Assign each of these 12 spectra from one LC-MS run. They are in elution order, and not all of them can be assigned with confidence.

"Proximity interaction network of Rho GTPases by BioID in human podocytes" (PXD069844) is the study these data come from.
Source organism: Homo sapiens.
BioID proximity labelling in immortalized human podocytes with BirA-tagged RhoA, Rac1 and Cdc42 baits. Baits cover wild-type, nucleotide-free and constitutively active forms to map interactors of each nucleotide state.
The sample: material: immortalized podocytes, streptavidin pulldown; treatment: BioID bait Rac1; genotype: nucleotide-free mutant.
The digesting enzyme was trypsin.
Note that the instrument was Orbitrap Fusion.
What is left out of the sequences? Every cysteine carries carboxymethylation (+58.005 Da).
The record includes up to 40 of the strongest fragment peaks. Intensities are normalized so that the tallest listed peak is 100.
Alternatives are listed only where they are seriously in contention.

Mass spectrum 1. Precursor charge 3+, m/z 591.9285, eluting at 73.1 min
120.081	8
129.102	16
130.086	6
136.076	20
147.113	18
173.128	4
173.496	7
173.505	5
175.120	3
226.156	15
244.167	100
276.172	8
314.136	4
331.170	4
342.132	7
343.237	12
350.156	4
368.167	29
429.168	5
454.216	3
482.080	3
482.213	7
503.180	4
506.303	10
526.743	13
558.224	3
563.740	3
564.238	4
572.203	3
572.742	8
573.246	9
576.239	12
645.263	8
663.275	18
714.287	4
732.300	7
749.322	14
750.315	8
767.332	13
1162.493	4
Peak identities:
y1	147.11
b2	226.16
b13++	750.32
y1-H2O	129.10
y1-NH3	130.09
b10-H2O++	572.74
b10-H2O++ isotope	573.25
Possible identities:
1. KPTQDSCENTEAHQK [50%]

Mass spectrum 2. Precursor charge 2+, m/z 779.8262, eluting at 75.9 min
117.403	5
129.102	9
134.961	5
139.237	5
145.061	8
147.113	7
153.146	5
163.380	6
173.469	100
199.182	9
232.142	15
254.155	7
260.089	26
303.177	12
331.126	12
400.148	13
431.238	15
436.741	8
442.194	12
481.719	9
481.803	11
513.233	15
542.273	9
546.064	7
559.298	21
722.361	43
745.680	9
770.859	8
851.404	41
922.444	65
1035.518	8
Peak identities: no ion series assigned
Possible identities: no peptide assigned

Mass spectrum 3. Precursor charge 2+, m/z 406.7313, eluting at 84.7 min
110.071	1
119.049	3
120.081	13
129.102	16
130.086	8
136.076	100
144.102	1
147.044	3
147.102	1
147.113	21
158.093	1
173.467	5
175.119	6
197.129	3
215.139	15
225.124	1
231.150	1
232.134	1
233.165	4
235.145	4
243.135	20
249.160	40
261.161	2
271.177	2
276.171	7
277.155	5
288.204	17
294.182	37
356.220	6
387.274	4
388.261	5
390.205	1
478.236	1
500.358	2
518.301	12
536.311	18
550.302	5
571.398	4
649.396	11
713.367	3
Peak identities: no ion series assigned
Possible identities: none found

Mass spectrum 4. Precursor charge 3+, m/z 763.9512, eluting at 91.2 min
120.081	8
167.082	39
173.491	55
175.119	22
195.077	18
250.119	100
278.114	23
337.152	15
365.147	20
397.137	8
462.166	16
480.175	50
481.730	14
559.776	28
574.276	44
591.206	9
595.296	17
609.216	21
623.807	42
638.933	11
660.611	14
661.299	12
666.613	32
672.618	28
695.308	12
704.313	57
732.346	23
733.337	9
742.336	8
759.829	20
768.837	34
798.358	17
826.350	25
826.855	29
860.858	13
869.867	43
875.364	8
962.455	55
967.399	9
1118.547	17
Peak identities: no ion series assigned
Possible identities: none found

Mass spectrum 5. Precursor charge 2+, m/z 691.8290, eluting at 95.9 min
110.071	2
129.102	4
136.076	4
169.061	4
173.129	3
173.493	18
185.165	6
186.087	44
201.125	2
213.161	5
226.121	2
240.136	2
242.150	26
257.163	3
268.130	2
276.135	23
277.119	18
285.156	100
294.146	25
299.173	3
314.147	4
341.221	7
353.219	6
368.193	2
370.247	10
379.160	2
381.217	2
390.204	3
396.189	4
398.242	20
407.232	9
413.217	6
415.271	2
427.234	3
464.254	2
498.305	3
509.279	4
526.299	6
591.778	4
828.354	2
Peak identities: no ion series assigned
Possible identities: unidentified

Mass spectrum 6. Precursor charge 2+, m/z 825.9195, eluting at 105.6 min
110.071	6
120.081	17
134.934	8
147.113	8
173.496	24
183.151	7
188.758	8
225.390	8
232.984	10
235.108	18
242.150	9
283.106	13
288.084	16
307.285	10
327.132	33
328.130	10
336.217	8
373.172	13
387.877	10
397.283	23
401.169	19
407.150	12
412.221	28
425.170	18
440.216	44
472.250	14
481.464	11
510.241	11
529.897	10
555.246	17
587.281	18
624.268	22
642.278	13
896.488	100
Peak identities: no ion series assigned
Possible identities: no reliable match

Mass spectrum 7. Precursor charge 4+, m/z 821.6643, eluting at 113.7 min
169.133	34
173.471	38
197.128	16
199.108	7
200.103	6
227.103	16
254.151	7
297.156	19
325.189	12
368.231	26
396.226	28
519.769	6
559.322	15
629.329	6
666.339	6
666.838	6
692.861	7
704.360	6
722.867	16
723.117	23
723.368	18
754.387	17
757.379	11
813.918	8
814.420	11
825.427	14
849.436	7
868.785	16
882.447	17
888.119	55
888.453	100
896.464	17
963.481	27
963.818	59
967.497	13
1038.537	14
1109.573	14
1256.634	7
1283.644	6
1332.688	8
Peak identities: no ion series assigned
Possible identities: no reliable match

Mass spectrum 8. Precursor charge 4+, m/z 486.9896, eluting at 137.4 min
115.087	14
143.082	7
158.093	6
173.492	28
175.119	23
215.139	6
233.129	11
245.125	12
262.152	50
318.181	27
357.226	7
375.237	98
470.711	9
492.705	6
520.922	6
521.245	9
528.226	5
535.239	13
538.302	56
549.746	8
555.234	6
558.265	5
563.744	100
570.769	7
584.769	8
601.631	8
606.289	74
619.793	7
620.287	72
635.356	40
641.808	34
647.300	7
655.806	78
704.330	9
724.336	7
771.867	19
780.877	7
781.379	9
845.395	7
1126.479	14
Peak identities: no ion series assigned
Possible identities: not identified

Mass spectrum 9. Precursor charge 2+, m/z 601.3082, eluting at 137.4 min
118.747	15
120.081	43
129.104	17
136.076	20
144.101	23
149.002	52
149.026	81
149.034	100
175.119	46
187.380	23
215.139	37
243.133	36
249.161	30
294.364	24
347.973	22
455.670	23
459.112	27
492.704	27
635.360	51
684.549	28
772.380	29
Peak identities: no ion series assigned
Possible identities: no peptide assigned

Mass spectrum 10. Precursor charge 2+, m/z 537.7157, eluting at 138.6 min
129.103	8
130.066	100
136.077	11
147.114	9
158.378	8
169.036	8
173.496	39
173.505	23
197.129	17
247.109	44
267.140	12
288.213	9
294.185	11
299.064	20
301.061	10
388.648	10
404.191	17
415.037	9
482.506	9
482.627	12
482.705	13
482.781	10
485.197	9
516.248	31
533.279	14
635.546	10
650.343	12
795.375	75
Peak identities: no ion series assigned
Possible identities: no confident match

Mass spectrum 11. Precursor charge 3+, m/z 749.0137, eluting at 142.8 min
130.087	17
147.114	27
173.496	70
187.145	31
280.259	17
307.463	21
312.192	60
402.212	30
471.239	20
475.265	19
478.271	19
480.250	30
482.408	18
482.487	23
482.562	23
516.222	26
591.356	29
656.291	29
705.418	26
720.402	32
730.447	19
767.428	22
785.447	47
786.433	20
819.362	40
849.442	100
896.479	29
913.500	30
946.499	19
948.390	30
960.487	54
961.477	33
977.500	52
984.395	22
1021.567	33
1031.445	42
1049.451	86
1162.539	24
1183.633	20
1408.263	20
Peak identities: no ion series assigned
Possible identities: unknown

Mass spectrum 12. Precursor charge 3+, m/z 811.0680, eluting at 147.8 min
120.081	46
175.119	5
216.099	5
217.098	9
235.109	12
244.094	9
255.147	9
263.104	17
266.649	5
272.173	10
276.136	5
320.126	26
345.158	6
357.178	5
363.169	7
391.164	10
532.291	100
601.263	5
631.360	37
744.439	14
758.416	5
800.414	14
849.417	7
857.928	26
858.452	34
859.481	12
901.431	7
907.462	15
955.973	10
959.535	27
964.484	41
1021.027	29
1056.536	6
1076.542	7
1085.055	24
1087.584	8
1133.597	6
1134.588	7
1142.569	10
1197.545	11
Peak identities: no ion series assigned
Possible identities: no peptide assigned